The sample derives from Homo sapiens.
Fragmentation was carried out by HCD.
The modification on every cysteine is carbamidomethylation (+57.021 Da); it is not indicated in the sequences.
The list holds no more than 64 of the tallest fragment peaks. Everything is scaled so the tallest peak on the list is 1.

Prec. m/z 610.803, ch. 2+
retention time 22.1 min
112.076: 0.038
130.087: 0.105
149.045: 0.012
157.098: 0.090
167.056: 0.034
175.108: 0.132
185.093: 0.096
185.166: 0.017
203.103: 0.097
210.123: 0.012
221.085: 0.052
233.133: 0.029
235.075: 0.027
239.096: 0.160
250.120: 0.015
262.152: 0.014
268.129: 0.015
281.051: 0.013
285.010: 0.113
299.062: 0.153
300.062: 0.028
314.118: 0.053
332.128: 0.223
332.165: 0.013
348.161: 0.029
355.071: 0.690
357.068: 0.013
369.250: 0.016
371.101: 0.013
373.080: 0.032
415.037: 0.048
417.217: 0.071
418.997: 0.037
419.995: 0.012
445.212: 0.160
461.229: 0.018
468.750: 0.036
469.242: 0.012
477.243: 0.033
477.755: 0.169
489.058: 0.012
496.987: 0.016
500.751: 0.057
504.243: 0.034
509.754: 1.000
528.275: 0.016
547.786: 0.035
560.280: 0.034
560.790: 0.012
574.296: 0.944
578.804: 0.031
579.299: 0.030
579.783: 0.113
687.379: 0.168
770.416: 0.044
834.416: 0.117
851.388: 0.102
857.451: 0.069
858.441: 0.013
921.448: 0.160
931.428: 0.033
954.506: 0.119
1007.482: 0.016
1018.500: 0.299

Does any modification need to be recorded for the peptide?
Yes. Mods: oxidation on M5.

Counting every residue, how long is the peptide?
11 residues long.

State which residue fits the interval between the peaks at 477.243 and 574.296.
gap=97.053; residue=proline (P); residue mass=97.053

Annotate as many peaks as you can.
175.108 = a2 | 185.093 = b2-H2O | 203.103 = b2 | 235.075 = internal-SM[+15.9949] | 262.152 = y2 | 314.118 = internal-PSM[+15.9949]-H2O | 332.128 = internal-PSM[+15.9949] | 348.161 = internal-SM[+15.9949]I | 445.212 = internal-PSM[+15.9949]I | 461.229 = y8++ | 477.243 = y4 | 477.755 = y9-CH4SO++ | 500.751 = y9-H2O++ | 509.754 = y9++ | 528.275 = y10-CH4SO++ | 560.280 = y10++ | 574.296 = y5 | 578.804 = parent-CH4SO++ | 687.379 = y6 | 770.416 = y7-CH4SO | 834.416 = y7 | 857.451 = y8-CH4SO | 921.448 = y8 | 954.506 = y9-CH4SO | 1018.500 = y9

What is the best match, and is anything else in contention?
{"TTPSM[+15.9949]IPSQSR": "firm, 99%"}

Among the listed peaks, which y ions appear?
y2, y4, y5, y6, y7, y8, y9 and y10.

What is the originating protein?
CXADR-like membrane protein (CLMP, Q9H6B4), residues 358 to 368.

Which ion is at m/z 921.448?
The signal at m/z 921.448 is annotated y8: the last 8 residues (SMIPSQSR), charge 1+.